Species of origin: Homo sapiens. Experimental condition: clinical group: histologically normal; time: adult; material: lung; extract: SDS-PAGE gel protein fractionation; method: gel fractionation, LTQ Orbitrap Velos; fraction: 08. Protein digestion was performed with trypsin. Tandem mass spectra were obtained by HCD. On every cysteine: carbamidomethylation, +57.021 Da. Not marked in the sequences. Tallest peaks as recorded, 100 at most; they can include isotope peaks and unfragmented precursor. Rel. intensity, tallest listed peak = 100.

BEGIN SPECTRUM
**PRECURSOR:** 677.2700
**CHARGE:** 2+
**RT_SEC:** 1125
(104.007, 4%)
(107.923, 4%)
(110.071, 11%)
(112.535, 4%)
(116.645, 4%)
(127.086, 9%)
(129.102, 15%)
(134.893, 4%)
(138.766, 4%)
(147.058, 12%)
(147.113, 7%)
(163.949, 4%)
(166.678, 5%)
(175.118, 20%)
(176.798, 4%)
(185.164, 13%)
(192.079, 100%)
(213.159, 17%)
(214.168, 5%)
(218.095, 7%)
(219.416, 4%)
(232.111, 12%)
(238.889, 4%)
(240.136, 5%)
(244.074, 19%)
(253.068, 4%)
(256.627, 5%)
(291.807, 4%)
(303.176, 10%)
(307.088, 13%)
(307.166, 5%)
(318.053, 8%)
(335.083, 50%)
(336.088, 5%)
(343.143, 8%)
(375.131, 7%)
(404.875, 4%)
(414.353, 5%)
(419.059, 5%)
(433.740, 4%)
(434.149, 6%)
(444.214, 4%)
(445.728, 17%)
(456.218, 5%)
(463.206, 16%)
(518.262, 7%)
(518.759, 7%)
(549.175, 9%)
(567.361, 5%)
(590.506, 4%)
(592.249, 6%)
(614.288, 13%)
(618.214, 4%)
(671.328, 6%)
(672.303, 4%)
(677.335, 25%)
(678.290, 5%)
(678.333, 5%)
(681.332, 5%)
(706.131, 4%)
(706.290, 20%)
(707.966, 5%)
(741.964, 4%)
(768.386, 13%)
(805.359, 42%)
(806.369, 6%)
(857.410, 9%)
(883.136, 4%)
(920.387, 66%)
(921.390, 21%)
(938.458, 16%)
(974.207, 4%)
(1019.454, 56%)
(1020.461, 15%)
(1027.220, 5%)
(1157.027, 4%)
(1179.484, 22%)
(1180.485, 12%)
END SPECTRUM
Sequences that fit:
  (+43.01)-MCVDVNECQR - firm
PTMs: carbamylation on the N-terminus; Elemental formula: C50H84N18O20S3; Mass error: -1.3 ppm; Bond coverage: 9 of 9; Protein: Fibulin-1 (FBLN1, P23142); Residues: 396-405; Protein's organism: Homo sapiens; Precursor neutral mass: 1352.525 Da
Explained peaks: 920.39 -> y7, 1019.45 -> y8, 335.08 -> b2, 805.36 -> y6, 1179.48 -> y9, 921.39 -> y7 isotope, 175.12 -> y1, 706.29 -> y5, 463.21 -> y3, 1020.46 -> y8 isotope, 307.09 -> a2, 1180.49 -> y9 isotope, 147.06 -> a1, 303.18 -> y2, 549.18 -> b4, 375.13 -> internal CVD, 434.15 -> b3, 806.37 -> y6 isotope, 592.25 -> y4, 336.09 -> b2 isotope